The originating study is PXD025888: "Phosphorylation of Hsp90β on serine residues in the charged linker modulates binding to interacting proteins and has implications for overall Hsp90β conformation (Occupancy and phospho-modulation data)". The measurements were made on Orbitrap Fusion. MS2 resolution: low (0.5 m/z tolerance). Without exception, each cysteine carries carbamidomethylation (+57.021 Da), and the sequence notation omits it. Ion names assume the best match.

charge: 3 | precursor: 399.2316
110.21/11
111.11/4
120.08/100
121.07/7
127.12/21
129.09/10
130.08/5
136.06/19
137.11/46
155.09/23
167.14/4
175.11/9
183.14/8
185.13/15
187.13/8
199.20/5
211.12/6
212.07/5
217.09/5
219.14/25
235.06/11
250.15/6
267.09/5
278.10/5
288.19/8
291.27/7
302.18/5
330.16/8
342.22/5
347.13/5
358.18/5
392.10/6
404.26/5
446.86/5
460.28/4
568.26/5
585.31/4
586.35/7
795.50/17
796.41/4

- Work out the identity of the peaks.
  y1 +K[+8.0142]	155.09
y2 +K[+8.0142]	291.27
y3 +L	404.26
y7	795.50
y8(2+) +P	446.86
y1-H2O	137.11
a2	219.14
imm F	120.08
imm Y	136.06
y7 iso1	796.41

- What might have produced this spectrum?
  FVGPGGYNLK[+8.0142]K[+8.0142]
Match probability: 0.99